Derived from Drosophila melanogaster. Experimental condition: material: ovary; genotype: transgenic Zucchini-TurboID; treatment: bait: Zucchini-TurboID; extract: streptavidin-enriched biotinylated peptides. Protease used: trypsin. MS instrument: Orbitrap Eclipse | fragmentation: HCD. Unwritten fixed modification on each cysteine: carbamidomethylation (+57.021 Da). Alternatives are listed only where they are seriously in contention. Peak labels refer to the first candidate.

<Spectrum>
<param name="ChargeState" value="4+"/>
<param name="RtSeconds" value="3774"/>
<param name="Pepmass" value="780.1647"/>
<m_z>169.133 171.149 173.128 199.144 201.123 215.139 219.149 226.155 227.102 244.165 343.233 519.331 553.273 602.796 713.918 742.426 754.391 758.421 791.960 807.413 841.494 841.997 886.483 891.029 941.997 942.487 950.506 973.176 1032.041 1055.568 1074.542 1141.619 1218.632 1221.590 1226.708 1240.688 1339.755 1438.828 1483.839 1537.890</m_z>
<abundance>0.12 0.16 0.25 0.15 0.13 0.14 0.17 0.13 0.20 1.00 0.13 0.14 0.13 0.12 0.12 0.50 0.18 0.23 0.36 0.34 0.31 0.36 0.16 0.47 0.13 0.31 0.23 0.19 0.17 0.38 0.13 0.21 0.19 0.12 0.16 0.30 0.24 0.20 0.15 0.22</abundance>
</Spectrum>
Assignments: 886.48 y14^2, 950.51 y15^2 +Q, 1032.04 y16^2 +Y, 807.41 y19^3 +DEL, 973.18 y23^3, 201.12 b2 +SL, 942.49 b8, 1055.57 b9 +L, 1218.63 b10 +Y, 942.00 y15-NH3^2, 173.13 a2
Putative peptide: SLIERVDELYQEAVRYNKYQQVVFK, probability 0.90
Elemental formula: C142H221N37O42; Bond coverage: 6 of 24; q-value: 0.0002; Protein: Eukaryotic translation initiation factor 3 subunit H (eIF3h, Q9U9Q4); Taxon: Drosophila melanogaster; Precursor neutral mass: 3116.630 Da; Order taken from the database: S1-L2, I3-V6, D7-E8, E12-K25
Probably co-isolated: FFKAANQPESTIVVVGTVTDDARLLVVPK, 4+, precursor 779.44. Ions: 244.17 y2, 343.23 y3, 1221.59 b11, 1226.71 y11, 1483.84 y14